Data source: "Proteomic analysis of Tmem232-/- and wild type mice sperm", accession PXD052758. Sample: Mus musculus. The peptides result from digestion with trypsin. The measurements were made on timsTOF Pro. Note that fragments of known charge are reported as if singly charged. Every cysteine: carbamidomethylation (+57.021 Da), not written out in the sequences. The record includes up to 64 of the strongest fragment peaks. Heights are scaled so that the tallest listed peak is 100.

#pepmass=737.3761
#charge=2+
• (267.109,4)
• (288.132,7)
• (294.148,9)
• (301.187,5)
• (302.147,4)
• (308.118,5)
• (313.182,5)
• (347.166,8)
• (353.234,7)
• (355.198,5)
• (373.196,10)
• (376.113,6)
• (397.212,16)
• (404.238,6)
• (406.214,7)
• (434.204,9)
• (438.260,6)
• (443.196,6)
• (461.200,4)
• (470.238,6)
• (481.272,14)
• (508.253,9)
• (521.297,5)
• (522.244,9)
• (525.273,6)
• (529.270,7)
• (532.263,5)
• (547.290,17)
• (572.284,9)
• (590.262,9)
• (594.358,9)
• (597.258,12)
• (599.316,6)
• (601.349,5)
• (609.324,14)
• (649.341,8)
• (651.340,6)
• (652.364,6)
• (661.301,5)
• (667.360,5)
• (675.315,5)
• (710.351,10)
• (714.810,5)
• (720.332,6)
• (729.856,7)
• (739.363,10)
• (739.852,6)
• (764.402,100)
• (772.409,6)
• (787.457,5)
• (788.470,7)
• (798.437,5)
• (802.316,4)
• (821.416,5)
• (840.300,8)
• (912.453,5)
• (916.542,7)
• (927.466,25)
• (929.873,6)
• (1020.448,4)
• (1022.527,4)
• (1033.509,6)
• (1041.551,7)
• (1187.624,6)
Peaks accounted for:
* 267.109 = y2-NH3
* 397.212 = y3
* 434.204 = b4
* 508.253 = y4-NH3
* 525.273 = y4
* 529.270 = b5-H2O
* 547.290 = b5
* 667.360 = y6
* 710.351 = b6
* 764.402 = y7
* 927.466 = y8
* 1187.624 = y10
Candidate: SAQFLYPAAQLQH
Match probability: 0.99
Modified residues: none
Molecular formula: C68H100N18O19
Precursor mass error: -2.4 ppm
Share of listed intensity explained: 38%
Cleavages seen: 7 of 12
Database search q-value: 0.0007
Taxon: Mus musculus
Peptide ends: one end was not made by the enzyme